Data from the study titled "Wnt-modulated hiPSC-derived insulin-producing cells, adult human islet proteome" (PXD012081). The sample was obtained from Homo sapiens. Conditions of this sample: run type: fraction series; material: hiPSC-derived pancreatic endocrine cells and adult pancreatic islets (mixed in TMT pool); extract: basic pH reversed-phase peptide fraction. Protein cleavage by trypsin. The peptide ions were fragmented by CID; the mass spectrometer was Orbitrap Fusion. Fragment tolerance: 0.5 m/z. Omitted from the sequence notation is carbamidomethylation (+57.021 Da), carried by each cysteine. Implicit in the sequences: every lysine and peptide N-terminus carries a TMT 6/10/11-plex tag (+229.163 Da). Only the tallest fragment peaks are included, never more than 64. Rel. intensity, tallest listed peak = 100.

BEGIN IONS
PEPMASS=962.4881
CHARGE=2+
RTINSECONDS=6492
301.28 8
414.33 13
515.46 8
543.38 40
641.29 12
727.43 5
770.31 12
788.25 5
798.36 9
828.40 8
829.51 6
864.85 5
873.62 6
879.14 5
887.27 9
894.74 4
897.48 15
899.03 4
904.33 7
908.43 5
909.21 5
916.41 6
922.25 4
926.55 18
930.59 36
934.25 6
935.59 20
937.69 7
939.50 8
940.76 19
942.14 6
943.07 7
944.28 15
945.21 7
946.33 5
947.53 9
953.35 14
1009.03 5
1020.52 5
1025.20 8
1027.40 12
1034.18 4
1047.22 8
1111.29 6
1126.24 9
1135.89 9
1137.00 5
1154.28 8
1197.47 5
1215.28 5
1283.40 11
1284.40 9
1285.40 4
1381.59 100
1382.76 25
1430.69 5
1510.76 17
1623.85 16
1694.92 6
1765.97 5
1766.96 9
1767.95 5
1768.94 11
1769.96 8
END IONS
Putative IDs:
1) ALEPSAVQEEFMTSR (confident, 99%)
Mods: only the fixed ones
Chemical formula: C80[13C]4H135N20[15N]O28S
Theoretical neutral mass: 1922.9611 Da
Share of listed intensity explained: 48%
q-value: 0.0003
Protein: DNA polymerase subunit gamma-1 (POLG, P54098)
Species: Homo sapiens
Interpreted peaks: b1 = 301.28, b2 = 414.33, a3 = 515.46, b3 = 543.38, y5 = 641.29, b5 = 727.43, y6 = 770.31, b6 = 798.36, b7 = 897.48, parent-H2O(2+) = 953.35, y8 = 1027.40, y9 = 1126.24, y10 = 1197.47, b10 = 1283.40, y12 = 1381.59, y12 13C = 1382.76, b11 = 1430.69, y13 = 1510.76, y14 = 1623.85